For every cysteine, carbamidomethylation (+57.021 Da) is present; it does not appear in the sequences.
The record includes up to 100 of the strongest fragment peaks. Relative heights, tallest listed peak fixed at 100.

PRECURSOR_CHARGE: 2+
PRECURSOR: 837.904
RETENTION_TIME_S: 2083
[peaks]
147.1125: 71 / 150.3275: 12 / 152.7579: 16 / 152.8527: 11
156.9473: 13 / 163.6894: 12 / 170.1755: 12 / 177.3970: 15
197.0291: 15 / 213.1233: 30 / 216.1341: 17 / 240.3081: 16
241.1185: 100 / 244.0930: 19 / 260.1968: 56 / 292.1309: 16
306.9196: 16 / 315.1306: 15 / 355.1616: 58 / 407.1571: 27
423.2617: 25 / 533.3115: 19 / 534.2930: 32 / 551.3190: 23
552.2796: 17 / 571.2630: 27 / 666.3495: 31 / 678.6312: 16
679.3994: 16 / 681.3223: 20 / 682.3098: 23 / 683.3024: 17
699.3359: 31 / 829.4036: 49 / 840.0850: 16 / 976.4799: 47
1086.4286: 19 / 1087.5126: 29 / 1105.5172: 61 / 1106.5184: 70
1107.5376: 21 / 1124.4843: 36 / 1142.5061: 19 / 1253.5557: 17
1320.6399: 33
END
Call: [+26.0157]-VDNSKEFYDQYLK - highly likely, 90%
Monoisotopic mass: 1673.7937 Da | Matched intensity: 75% | Bond coverage: 10 of 12 | Protein match: Uncharacterized protein (Fjoh_0601, A5FMD1) | Observed mass: 1673.793 Da | Residues whose order the peaks leave open: V1-D2, S4-K5
Peak labels:
- 147.11: y1
- 213.12: a2
- 216.13: internal-SK
- 241.12: b2
- 244.09: internal-DQ
- 260.20: y2
- 292.13: internal-QY
- 355.16: b3
- 407.16: internal-YDQ
- 423.26: y3
- 533.31: y4-18
- 534.29: y4-17
- 551.32: y4
- 552.28: b5-18
- 666.35: y5
- 681.32: b6-18
- 682.31: b6-17
- 699.34: b6
- 829.40: y6
- 976.48: y7
- 1087.51: y8-18
- 1105.52: y8
- 1106.52: y8 M+1
- 1124.48: b9
- 1320.64: y10

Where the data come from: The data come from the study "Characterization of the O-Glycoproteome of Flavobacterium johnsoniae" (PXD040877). The sample derives from Flavobacterium johnsoniae UW101. Recorded for this sample: strain: UW101; extract: SDS-PAGE gel bands, trypsin digest. Cleaved with trypsin. The peptides were measured on Orbitrap Fusion Lumos.